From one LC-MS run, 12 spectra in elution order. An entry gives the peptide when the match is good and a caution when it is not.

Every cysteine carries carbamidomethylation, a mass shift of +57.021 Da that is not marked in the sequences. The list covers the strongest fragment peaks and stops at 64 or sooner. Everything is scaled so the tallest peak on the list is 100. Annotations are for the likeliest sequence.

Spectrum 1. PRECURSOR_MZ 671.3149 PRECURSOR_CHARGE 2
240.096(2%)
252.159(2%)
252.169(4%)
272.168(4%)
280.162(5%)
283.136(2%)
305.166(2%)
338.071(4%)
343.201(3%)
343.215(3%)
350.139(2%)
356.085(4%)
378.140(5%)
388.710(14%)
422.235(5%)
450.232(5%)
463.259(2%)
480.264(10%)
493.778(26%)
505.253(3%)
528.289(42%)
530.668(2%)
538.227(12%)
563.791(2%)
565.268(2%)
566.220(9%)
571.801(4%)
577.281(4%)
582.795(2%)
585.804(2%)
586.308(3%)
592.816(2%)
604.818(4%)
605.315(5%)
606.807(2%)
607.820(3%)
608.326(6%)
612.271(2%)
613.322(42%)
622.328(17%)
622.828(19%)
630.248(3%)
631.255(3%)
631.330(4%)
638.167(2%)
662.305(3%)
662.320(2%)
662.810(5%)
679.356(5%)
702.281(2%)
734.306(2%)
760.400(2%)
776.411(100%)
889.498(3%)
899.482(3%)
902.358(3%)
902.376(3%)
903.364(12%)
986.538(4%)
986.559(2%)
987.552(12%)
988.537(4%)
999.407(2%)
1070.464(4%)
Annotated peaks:
y2 +PR: 272.17
y3 +A: 343.22
y4 +H: 480.26
y5 +Q: 608.33
y6 +A: 679.36
y7 +P: 776.41
y7++: 388.71
y8 +I: 889.50
y9 +P: 986.56
y9++: 493.78
y10++ +S[+79.9663]: 577.28
b3 +TSS[+79.9663]: 356.09
b5 +PI: 566.22
b7 +PA: 734.31
b10 +QHA: 1070.46
y10-H3PO4++: 528.29
y11-H3PO4++: 571.80
y11-NH3++: 612.27
b3-H2O: 338.07
a5: 538.23
p-H3PO4++: 622.33
p-H2O++: 662.32
p-NH3++: 662.81
int. S[+79.9663]PI: 378.14
int. PAQHA: 505.25
p-H3PO4++ isotope: 622.83
Possible peptides:
#1 TSS[+79.9663]PIPAQHAPR (near certain)
Error: -6.4 ppm
Intensity explained: 65%
Protein: E3 ubiquitin-protein ligase RNF31 (RNF31, Q96EP0)
Precursor neutral mass: 1340.615 Da
Stretches of unproven order: T1-S2, P11-R12

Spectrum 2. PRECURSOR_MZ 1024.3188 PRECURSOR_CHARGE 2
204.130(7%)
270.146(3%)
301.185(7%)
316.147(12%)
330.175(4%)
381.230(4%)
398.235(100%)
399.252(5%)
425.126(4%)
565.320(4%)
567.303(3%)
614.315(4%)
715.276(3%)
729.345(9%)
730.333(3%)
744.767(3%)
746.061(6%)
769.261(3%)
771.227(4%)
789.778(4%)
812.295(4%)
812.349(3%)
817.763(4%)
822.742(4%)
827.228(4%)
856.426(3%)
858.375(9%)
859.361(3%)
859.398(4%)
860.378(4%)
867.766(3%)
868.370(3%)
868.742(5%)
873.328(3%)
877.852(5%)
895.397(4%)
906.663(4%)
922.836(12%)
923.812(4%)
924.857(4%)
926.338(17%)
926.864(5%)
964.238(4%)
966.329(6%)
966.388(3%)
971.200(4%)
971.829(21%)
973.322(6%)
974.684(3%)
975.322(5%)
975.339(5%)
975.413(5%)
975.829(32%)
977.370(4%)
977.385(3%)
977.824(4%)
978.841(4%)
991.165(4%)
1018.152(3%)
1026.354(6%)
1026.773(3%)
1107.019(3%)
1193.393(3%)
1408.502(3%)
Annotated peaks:
y2 +GK: 204.13
y3 +P: 301.19
y4 +P: 398.24
y6 +SE: 614.32
y7 +D: 729.35
y8 +E: 858.38
b3 +SDI: 316.15
y14-H3PO4++: 817.76
p-H3PO4++: 975.34
Possible peptides:
#1 SDIES[+79.9663]S[+79.9663]S[+79.9663]DEEDSEPPGK (likely)
Precursor neutral mass: 2046.623 Da

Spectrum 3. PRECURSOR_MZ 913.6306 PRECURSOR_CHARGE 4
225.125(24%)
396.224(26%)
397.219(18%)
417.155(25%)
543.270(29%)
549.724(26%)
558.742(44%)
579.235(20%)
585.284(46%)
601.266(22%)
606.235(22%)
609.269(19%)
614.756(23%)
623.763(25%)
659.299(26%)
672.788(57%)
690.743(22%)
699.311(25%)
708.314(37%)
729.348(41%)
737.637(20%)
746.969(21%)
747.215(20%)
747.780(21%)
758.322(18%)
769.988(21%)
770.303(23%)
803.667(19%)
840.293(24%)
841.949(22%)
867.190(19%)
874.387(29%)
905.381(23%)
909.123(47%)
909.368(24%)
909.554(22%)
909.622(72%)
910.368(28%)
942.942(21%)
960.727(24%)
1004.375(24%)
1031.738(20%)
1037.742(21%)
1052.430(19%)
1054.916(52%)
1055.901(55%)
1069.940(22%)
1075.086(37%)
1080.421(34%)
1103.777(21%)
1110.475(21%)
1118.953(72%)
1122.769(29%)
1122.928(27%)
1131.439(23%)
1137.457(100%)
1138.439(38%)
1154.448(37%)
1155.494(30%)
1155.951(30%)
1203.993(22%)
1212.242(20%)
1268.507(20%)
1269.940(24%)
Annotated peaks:
y5: 585.28
y7 +GS: 729.35
y13++: 747.78
y19++: 1054.92
y21++ +GA: 1118.95
y22++ +A: 1154.45
y22+++: 769.99
y23++ +V: 1203.99
y24++ +E: 1268.51
y27+++ +TQD: 960.73
y31+++: 1103.78
y32+++ +T: 1137.46
b5: 543.27
y10-NH3++: 549.72
y12-NH3++: 690.74
y21-H3PO4++: 1069.94
b2-NH3: 225.13
b4-H2O: 396.22
p-H2O++++: 909.12
p-NH3++++: 909.37
p-NH3++++ isotope: 909.62
Possible peptides:
#1 LQTAEDNTQDEVAGAPADHHGPS[+79.9663]DEEQGSPPEDK (likely)
#2 LQTAEDNTQDEVAGAPADHHGPSDEEQGS[+79.9663]PPEDK (long shot)
These differ only in where the modification sits.
Protein: Ras-responsive element-binding protein 1 (RREB1, Q92766)
Precursor neutral mass: 3650.493 Da

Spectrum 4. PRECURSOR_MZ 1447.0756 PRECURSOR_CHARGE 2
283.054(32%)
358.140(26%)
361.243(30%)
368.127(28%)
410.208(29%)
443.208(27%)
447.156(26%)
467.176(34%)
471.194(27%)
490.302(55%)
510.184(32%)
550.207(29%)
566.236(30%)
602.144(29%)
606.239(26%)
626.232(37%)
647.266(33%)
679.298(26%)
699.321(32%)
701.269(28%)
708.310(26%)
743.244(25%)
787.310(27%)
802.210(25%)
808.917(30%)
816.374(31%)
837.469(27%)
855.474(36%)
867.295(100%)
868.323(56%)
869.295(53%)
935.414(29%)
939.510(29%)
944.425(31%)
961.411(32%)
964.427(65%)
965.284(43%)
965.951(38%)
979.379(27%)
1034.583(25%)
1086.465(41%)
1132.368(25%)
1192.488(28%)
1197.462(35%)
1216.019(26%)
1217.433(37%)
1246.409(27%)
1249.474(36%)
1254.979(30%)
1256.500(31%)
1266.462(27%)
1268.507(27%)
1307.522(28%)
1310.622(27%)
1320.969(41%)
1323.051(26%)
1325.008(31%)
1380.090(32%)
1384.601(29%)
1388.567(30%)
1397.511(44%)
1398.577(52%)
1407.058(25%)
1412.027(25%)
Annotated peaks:
y3 +ITK: 361.24
y7: 855.47
y16++: 964.43
b4: 467.18
b8: 965.28
b21++: 1266.46
y7-H2O: 837.47
b5-H2O: 550.21
b8-H3PO4: 867.30
Possible peptides:
#1 YSDTTDS[+79.9663]DPENEPFDEDQHTQITK selected as M+1 (long shot)
#2 YSDTT[+79.9663]DSDPENEPFDEDQHTQITK selected as M+1 (long shot)
#3 YS[+79.9663]DTTDSDPENEPFDEDQHTQITK selected as M+1 (long shot)
These differ only in where the modification sits.
Precursor neutral mass: 2892.137 Da (M+1 peak)

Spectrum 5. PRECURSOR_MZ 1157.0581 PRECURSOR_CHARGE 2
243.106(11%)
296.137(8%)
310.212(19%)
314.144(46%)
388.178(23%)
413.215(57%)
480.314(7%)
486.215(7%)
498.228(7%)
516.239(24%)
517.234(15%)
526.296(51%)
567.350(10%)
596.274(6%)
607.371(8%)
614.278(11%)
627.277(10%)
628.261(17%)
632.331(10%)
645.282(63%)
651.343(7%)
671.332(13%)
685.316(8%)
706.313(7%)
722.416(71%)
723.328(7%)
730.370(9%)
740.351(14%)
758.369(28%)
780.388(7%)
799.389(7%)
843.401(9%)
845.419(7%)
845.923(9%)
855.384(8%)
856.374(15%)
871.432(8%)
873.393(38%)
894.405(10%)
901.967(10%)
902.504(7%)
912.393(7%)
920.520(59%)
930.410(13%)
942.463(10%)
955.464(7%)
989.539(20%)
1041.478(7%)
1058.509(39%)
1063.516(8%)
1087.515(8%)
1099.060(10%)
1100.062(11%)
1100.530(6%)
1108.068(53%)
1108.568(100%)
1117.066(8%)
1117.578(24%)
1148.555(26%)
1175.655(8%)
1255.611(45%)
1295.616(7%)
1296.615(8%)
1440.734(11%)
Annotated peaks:
y2 +SH: 243.11
y3 +A: 314.14
y4 +V: 413.22
y5 +I: 526.30
y7 +PV: 722.42
y9 +PT: 920.52
y10 +S[+79.9663]: 1087.52
y12 +PA: 1255.61
y14 +GK: 1440.73
b4: 388.18
b5 +Q: 516.24
b6 +E: 645.28
b7 +L: 758.37
b8 +D: 873.39
b9 +G: 930.41
b10 +K: 1058.51
b17++: 894.41
y3-H2O: 296.14
y9-H2O: 902.50
y10-H3PO4: 989.54
b5-H2O: 498.23
b6-H2O: 627.28
b6-NH3: 628.26
b7-H2O: 740.35
b8-H2O: 855.38
b8-NH3: 856.37
b9-H2O: 912.39
b10-NH3: 1041.48
b13-H3PO4: 1295.62
b17-H3PO4++: 845.42
b18-H3PO4++: 901.97
a7: 730.37
p-H3PO4++: 1108.07
p-NH3++: 1148.56
int. PVI: 310.21
int. PVIVA: 480.31
int. QELD: 486.22
int. PVIVAS: 567.35
b17-H3PO4++ isotope: 845.92
p-H3PO4++ isotope: 1108.57
b13-H3PO4 isotope: 1296.62
Possible peptides:
#1 STAQQELDGKPAS[+79.9663]PTPVIVASH (near certain)
Error: -1.4 ppm
Intensity explained: 82%
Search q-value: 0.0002
Protein: Coatomer subunit beta' (COPB2, P35606)
Precursor neutral mass: 2312.102 Da
Stretches of unproven order: S1-Q4, P11-A12, P14-T15, P16-V17, S21-H22

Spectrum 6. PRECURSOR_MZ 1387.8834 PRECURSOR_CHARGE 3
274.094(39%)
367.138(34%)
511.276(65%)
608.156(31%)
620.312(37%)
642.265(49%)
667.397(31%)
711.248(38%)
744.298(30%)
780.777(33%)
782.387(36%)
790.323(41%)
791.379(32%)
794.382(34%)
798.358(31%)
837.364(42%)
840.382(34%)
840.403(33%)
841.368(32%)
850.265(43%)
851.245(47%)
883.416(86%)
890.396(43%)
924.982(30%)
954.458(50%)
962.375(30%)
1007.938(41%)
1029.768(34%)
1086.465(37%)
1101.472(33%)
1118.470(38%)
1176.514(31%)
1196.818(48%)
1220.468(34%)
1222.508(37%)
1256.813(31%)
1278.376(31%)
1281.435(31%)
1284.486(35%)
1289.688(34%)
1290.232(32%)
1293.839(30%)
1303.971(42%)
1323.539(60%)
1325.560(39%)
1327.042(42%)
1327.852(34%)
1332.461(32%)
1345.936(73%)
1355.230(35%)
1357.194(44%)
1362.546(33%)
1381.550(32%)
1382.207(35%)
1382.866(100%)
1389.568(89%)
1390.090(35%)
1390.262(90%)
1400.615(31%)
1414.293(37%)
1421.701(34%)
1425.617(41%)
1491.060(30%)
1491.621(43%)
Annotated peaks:
y7: 791.38
y8 +Y: 954.46
p-H2O+++: 1381.55
Possible peptides:
#1 S[+79.9663]PVNEDNQDGVTHSDGAGNLDEEQDSEGETYEDIEASK selected as M+1 (long shot)
#2 SPVNEDNQDGVTHSDGAGNLDEEQDS[+79.9663]EGETYEDIEASK selected as M+1 (long shot)
These differ only in where the modification sits.
Precursor neutral mass: 4160.628 Da (M+1 peak)

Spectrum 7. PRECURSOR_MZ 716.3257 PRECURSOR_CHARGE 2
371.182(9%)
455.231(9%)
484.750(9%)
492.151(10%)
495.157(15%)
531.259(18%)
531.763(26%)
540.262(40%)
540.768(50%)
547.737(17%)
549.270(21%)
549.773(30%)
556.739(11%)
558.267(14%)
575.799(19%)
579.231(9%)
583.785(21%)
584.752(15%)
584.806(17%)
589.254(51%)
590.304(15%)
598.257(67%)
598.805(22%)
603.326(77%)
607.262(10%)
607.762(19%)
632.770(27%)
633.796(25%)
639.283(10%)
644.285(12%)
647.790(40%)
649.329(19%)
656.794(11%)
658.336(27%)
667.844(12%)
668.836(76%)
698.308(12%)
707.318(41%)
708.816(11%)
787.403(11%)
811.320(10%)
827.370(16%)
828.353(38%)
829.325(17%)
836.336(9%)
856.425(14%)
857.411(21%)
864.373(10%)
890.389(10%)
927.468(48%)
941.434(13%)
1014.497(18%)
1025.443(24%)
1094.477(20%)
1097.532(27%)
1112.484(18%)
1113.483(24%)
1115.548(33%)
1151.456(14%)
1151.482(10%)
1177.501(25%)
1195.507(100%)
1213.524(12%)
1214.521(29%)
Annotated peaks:
y8: 829.33
b5: 603.33
b7 +PS: 787.40
b9 +S[+79.9663]A: 1025.44
b10 +S: 1112.48
b10++: 556.74
b11 +T: 1213.52
b11++: 607.26
b12++ +V: 656.79
y8-H2O: 811.32
b8-H3PO4: 856.43
b9-H3PO4: 927.47
b10-H3PO4: 1014.50
b10-H2O: 1094.48
b10-H2O++: 547.74
b11-H3PO4: 1115.55
b11-H2O: 1195.51
b11-H3PO4++: 558.27
b11-H2O++: 598.26
b12-H2O++: 647.79
p-H2O++: 707.32
b10 isotope: 1113.48
Possible peptides:
#1 GFLERPSS[+79.9663]ASTVT (very likely)
Error: -5.2 ppm
Intensity explained: 42%
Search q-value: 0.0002
Protein: V-set and immunoglobulin domain-containing protein 2 (VSIG2, Q96IQ7)
Precursor neutral mass: 1430.637 Da
Stretches of unproven order: G1-R5, P6-S7, S8-A9

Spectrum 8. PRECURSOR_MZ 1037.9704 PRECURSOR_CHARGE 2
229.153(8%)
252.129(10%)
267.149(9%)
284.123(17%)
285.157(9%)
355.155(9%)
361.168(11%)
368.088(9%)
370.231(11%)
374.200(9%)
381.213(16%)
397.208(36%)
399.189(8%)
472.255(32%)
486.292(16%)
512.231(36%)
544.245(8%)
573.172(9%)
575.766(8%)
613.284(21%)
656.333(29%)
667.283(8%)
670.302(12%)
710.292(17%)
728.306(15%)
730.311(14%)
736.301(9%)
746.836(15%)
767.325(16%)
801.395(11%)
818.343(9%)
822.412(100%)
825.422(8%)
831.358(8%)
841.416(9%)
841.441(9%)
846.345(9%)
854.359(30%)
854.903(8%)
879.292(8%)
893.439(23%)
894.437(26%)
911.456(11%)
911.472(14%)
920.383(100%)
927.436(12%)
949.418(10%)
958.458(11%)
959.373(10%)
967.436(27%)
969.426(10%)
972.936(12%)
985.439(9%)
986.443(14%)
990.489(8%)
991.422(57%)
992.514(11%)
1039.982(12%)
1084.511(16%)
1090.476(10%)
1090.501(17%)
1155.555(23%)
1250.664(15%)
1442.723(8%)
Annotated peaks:
y4: 472.26
y6 +PS: 656.33
y8 +PS[+79.9663]: 920.38
y9 +A: 991.42
y10 +V: 1090.50
b3 +DPA: 284.12
b4 +L: 397.21
b5 +D: 512.23
b6 +T: 613.28
b7 +N[+0.9840]: 728.31
b10 +GSL: 985.44
b11 +V: 1084.51
b12 +A: 1155.56
y8-H3PO4: 822.41
y9-H3PO4: 893.44
y10-H3PO4: 992.51
y16-NH3++: 831.36
b7-H2O: 710.29
b8-H2O: 767.33
b9-H2O: 854.36
b10-H2O: 967.44
y9-H3PO4 isotope: 894.44
Possible peptides:
#1 DPALDTN[+0.9840]GSLVAPS[+79.9663]PSPEAR (very likely)
Error: +0.3 ppm
Intensity explained: 60%
Protein: LIM domain-binding protein 3 (LDB3, O75112)
Precursor neutral mass: 2073.926 Da
Stretches of unproven order: D1-A3, G8-L10, P13-S14, P15-S16, P17-R20

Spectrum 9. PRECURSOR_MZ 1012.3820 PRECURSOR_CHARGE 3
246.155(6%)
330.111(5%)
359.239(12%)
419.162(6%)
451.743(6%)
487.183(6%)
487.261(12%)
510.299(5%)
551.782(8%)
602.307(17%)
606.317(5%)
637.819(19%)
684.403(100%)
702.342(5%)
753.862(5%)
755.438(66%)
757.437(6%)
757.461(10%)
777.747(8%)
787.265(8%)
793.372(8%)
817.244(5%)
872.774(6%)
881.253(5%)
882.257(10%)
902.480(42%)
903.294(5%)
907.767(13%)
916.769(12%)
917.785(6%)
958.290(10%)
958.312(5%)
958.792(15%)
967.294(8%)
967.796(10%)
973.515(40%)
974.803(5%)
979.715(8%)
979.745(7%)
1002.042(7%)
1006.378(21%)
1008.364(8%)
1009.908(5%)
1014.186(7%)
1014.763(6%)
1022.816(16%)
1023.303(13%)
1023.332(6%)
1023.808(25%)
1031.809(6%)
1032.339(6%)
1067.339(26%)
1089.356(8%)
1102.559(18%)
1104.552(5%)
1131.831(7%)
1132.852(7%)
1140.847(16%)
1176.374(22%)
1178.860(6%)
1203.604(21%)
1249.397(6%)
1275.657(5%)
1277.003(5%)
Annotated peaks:
y2 +AR: 246.16
y3 +L: 359.24
y6 +PDI: 684.40
y7 +A: 755.44
y8 +M[+15.9949]: 902.48
y8++: 451.74
y9 +A: 973.52
y9++: 487.26
y10 +E: 1102.56
y10++: 551.78
y11 +T: 1203.60
y11++: 602.31
y12++ +A: 637.82
y13++ +E: 702.34
b4: 487.18
b8: 903.29
b10 +DA: 1089.36
b11 +C: 1249.40
b15++: 881.25
b16++ +A: 916.77
b17++ +T: 967.29
b18++ +E: 1031.81
b19++ +A: 1067.34
b20++ +M[+15.9949]: 1140.85
b21++ +A: 1176.37
b16-H2O++: 907.77
b17-H2O++: 958.29
b18-H2O++: 1022.82
b20-H2O++: 1131.83
p-H3PO4+++: 979.72
p-H2O+++: 1006.38
int. EAM[+15.9949]A: 419.16
b17-H2O++ isotope: 958.79
b17++ isotope: 967.80
Possible peptides:
#1 HSMMGDDEDACS[+79.9663]DTEATEAM[+15.9949]APDILAR (toss-up)
#2 HSMMGDDEDACSDT[+79.9663]EATEAM[+15.9949]APDILAR (toss-up)
These differ only in where the modification sits.
Protein: Protein phosphatase inhibitor 2 (PPP1R2, P41236)
Precursor neutral mass: 3034.124 Da

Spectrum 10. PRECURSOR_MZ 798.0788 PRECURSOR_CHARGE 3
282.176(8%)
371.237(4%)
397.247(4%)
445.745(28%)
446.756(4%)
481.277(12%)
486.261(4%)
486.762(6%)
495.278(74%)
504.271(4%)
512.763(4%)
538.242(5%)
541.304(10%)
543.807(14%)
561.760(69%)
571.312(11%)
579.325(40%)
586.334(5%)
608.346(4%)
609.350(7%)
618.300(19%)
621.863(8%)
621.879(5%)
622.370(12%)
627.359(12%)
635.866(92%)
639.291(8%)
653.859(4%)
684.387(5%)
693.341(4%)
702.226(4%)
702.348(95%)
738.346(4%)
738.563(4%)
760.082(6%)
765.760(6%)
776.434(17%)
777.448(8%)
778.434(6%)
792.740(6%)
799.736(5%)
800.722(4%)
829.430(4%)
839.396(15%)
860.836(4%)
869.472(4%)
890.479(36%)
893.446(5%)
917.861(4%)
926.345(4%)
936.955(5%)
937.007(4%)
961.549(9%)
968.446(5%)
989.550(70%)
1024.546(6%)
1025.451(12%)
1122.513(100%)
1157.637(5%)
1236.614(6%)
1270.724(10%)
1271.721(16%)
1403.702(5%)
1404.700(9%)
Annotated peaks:
y3 +PVR: 371.24
y4 +S[+79.9663]: 538.24
y5 +T: 639.29
y6 +V: 738.35
y7 +T: 839.40
y8 +E: 968.45
y9 +G: 1025.45
y10 +P: 1122.51
y10++: 561.76
y11++ +L: 618.30
y13 +PA: 1403.70
y13++: 702.35
b6: 608.35
b8 +PA: 776.43
b9 +N: 890.48
b9++: 445.75
b10 +V: 989.55
b10++: 495.28
b11++ +P: 543.81
b12 +A: 1157.64
b12++: 579.33
b13 +L: 1270.72
b13++: 635.87
b14++ +P: 684.39
y5-H3PO4: 541.30
y10-H3PO4: 1024.55
y13-H2O++: 693.34
b10-NH3++: 486.76
b13-NH3++: 627.36
a10: 961.55
b13 isotope: 1271.72
y13 isotope: 1404.70
Possible peptides:
#1 PGRPLSPANVPALPGETVTS[+79.9663]PVR (very likely)
Error: -6.9 ppm
Intensity explained: 82%
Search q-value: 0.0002
Protein: MICAL-like protein 2 (MICALL2, Q8IY33)
Precursor neutral mass: 2391.215 Da
Stretches of unproven order: P1-S6, P7-A8, P21-R23

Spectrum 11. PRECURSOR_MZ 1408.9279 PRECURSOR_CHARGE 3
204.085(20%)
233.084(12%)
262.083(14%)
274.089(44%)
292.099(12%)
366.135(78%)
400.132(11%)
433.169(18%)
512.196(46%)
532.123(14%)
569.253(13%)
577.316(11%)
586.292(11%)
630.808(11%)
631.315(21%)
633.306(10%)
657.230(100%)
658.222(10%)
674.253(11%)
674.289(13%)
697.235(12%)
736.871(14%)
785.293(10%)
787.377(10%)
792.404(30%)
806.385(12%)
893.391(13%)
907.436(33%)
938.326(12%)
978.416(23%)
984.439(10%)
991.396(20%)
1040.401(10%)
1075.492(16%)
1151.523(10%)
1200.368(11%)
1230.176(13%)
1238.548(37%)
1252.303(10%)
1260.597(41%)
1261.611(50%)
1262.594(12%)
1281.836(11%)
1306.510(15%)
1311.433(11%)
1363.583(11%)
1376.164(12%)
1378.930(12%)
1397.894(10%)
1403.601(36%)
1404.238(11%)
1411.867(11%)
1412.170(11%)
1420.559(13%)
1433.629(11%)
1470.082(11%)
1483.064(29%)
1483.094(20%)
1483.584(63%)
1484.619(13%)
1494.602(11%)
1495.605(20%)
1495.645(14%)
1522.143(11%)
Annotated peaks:
y4: 577.32
y6 +SQ: 792.40
y7 +N[+0.9840]: 907.44
y10 +PQQ: 1260.60
y10++: 630.81
y25++: 1494.60
b9: 978.42
b26++: 1483.09
b4-H2O: 433.17
b18-NH3++: 991.40
y10 isotope: 1261.61
b26++ isotope: 1483.58
Possible peptides:
#1 YGTELNQGDMKPPSYDSDEGNET[+79.9663]EVQPQQN[+0.9840]SQLMWK (toss-up)
Precursor neutral mass: 4223.762 Da

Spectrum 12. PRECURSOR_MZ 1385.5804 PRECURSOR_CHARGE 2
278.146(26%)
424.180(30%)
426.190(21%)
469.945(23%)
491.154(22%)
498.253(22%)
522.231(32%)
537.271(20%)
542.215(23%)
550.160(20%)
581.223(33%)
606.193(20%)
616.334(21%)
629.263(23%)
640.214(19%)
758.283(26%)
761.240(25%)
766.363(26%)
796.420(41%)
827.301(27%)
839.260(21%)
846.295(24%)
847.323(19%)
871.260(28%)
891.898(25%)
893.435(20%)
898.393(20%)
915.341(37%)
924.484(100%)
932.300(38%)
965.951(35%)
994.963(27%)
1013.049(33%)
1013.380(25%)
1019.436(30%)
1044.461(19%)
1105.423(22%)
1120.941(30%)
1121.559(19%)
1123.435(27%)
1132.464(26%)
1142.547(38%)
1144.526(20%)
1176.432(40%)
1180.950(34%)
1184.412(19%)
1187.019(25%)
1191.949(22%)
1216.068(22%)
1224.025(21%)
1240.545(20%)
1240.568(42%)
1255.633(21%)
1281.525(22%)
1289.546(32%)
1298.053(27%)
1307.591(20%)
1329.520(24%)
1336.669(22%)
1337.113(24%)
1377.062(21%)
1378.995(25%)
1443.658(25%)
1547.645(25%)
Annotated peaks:
b21-H2O++: 1019.44
b24-NH3++: 1105.42
Possible peptides:
#1 QSSGASSSSFSSSRASSSRS[+79.9663]GGGGHGSSR selected as M+1 (toss-up)
Precursor neutral mass: 2769.146 Da (M+1 peak)

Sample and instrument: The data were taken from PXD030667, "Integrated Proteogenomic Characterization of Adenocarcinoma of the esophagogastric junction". Sample species: Homo sapiens. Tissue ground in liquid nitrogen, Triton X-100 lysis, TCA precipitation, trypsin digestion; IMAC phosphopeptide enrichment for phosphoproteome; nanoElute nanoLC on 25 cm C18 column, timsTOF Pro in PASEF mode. Proteins were cut into peptides with trypsin.